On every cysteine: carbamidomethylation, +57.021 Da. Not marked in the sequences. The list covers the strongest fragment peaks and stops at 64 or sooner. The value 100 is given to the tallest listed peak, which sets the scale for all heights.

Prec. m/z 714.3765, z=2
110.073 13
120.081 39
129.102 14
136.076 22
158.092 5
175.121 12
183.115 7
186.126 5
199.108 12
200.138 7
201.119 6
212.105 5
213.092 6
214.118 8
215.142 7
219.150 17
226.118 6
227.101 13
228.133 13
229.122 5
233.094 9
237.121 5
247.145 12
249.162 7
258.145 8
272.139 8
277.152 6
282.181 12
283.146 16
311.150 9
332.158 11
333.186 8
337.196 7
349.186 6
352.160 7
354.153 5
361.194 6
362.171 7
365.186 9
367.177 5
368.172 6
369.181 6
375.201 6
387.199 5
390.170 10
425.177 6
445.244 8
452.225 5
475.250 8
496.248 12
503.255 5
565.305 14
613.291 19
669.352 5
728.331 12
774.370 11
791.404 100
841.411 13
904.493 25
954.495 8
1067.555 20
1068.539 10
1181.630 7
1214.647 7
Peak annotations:
m/z 175.12: y1+
m/z 349.19: y3+
m/z 613.29: y5+
m/z 728.33: y6+
m/z 841.41: y7+
m/z 954.50: y8+
m/z 1068.54: y9+
m/z 1181.63: y10+
m/z 247.15: b2+
m/z 158.09: y1-NH3+
m/z 332.16: y3-NH3+
m/z 219.15: a2+
m/z 120.08: imm. F
m/z 136.08: imm. Y
Match: VFINLLDTYSSR (confident, 99%)
Modified residues: none; Chemical formula: C65H102N16O20; Matched intensity: 27%; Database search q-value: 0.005; From protein: Adenylate kinase 7 (AK7, G1T1F6); Observed mass: 1426.738 Da

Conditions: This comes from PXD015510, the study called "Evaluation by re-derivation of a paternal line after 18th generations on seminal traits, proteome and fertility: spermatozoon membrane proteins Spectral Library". Material from Oryctolagus cuniculus cuniculus was analysed. The study asks whether 18 generations of selection for daily growth in a paternal rabbit line changed seminal traits, seminal plasma and sperm proteome, and fertility, comparing two groups re-derived from vitrified embryos. This dataset is the spectral library for spermatozoon membrane proteins, built from a pool of all membrane samples. Sample details: strain: paternal line R; material: spermatozoa. The sample was digested using trypsin. Measurements were performed with TripleTOF 5600 as the instrument.